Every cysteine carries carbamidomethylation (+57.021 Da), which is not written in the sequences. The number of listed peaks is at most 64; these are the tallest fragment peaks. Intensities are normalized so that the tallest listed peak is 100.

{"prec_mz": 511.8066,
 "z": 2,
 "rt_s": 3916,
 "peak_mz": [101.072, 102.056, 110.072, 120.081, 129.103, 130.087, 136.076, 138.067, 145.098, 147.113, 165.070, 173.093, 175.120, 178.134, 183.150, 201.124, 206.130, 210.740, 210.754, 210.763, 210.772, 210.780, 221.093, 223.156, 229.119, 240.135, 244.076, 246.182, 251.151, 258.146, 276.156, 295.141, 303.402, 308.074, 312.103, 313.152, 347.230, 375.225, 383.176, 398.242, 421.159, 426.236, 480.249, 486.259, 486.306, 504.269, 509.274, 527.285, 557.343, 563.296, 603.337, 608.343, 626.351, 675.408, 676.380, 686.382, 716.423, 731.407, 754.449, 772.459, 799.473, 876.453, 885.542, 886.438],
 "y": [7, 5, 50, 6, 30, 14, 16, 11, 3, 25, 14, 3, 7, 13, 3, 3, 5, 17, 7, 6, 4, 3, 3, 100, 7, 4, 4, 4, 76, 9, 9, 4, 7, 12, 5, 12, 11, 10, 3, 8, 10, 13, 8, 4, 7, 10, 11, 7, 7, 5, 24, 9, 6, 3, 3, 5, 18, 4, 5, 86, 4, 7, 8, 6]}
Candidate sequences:
1. HLPTNITVK, 99%
Mods: none
Chemical formula: C46H79N13O13
Theoretical neutral mass: 1021.5920 Da
Share of listed intensity explained: 57%
Bonds covered: 7 of 8
Protein: AT22563p2 (Dmel\CG30100, A1ZAD7)
Residues: 61-69
Species: Drosophila melanogaster
Order taken from the database: T4-N5
Explained peaks:
y1: 147.113
y2: 246.182
y3: 347.230
y6: 675.408
y7: 772.459
y8: 885.542
b2: 251.151
b5: 563.296
b6: 676.380
y1-H2O: 129.103
y1-NH3: 130.087
y7-H2O: 754.449
a2: 223.156
internal-TV: 201.124
internal-PTN-H2O: 295.141
internal-PTN: 313.152
internal-LPTN: 426.236
internal-PTNIT: 527.285
internal-PTNITV: 626.351
imm. H: 110.072
Likely co-fragmented peptide: M(ox)CLVEVEK (2+), giving y2 276.156, b2 308.074, y3 375.225, b3 421.159, y4 504.269, y5 603.337, y6 716.423, y7 876.453

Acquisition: This one is from Drosophila melanogaster. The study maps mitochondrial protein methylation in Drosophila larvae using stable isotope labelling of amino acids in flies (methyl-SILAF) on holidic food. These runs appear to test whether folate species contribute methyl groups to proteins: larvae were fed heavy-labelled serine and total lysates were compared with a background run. Digestion protease: trypsin. Fragmentation was carried out by HCD.